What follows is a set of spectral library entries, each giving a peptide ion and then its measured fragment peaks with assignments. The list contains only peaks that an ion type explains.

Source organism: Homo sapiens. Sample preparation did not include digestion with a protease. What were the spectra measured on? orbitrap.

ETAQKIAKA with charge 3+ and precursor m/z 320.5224
74.061  415 (Imm-T);
84.045  999 (Imm-E-H2O);
84.082  602 (Imm-K-NH3);
86.097  542 (Imm-L/I);
90.056  164 (y1);
101.071  239 (Imm-Q);
102.055  218 (a1);
145.098  183 (y3++);
200.139  386 (y2-H2O);
213.087  185 (b2-H2O);
218.150  396 (y2);
257.176  91 (y5-NH3++);
289.188  539 (y3);
301.152  109 (TAQ internal);
402.272  366 (y4);
441.320  86 (KIAK internal);
530.367  339 (y5);
641.399  459 (y6-NH3);
729.462  236 (y7);
959.552  205 (precursor)
Confidence: very high

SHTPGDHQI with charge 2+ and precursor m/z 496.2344
84.045  52 (Imm-Q-NH3);
101.071  129 (Imm-Q);
110.072  173 (Imm-H);
197.103  89 (a2);
207.088  39 (b2-H2O);
225.099  999 (b2);
239.115  54 (HT internal);
242.150  117 (y2-H2O);
243.133  79 (y2-NH3);
260.161  42 (y2);
266.124  35 (HQ internal);
308.136  47 (b3-H2O);
326.147  287 (b3);
397.220  66 (y3);
407.167  99 (PGDH internal);
535.226  150 (PGDHQ internal);
577.234  36 (b6-H2O);
648.315  42 (y6-H2O);
649.296  66 (y6-NH3);
666.320  336 (y6);
714.296  77 (b7-H2O);
749.360  38 (y7-H2O);
767.368  167 (y7);
842.356  38 (b8-H2O);
860.365  35 (b8)
Confidence: very high

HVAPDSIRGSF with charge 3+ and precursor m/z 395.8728
86.097  654 (Imm-L/I);
110.072  424 (Imm-H);
120.081  999 (Imm-F);
166.086  347 (y1);
173.129  71 (SI-CO internal);
201.123  43 (SI internal);
203.117  51 (b4++);
209.140  424 (a2);
213.087  41 (PD internal);
237.135  520 (b2);
290.162  509 (y5++);
308.172  634 (b3);
448.231  38 (y4-H2O);
449.214  56 (y4-NH3);
466.242  496 (y4);
520.250  127 (b5);
579.327  208 (y5);
589.278  60 (b6-H2O);
607.282  54 (b6);
666.358  397 (y6);
781.379  72 (y7)
Confidence: very high

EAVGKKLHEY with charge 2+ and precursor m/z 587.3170
84.045  78 (Imm-E-H2O);
84.082  202 (Imm-K-NH3);
102.056  161 (a1);
110.072  207 (Imm-H);
136.077  230 (Imm-Y);
173.092  547 (a2);
182.082  191 (y1);
186.125  298 (GK internal);
201.087  999 (b2);
251.151  75 (LH internal);
267.109  88 (HE internal);
282.145  158 (b3-H2O);
293.113  879 (y2-H2O);
423.250  69 (b8-H2O++);
448.183  442 (y3);
487.281  104 (y8++);
487.776  274 (b9-H2O++);
522.803  75 (y9++);
561.265  198 (y4);
578.813  143 (precursor-NH3++);
689.364  331 (y5);
708.446  92 (b7-H2O);
845.501  209 (b8-H2O);
863.514  151 (b8);
874.483  823 (y7);
992.556  316 (b9);
1173.623  745 (precursor)
Confidence: very high

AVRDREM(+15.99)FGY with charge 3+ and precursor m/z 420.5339
120.081  362 (Imm-F);
136.076  999 (Imm-Y);
143.118  54 (a2);
171.113  25 (b2);
182.082  386 (y1);
239.103  100 (y2);
364.196  76 (b6++);
442.240  29 (b4);
511.247  66 (b8++);
710.357  22 (b6-NH3);
857.395  23 (b7-NH3);
874.419  290 (b7);
1014.511  405 (b9-CH4SO);
1050.518  184 (a9);
1078.509  388 (b9);
1259.581  182 (precursor)
Confidence: very high

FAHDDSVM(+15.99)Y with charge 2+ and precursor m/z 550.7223
110.072  544 (Imm-H);
120.081  369 (Imm-F);
136.076  999 (Imm-Y);
182.082  647 (y1);
187.108  68 (SV internal);
191.118  75 (a2);
219.113  94 (b2);
253.092  135 (HD internal);
265.119  580 (y2-CH4SO);
329.117  403 (y2);
356.173  191 (b3);
368.121  147 (HDD internal);
471.197  155 (b4);
586.225  206 (b5);
655.248  480 (b6-H2O);
673.260  594 (b6);
681.273  132 (y6-CH4SO);
744.328  303 (a7);
754.315  833 (b7-H2O);
772.329  747 (b7);
919.360  61 (b8)
Confidence: very high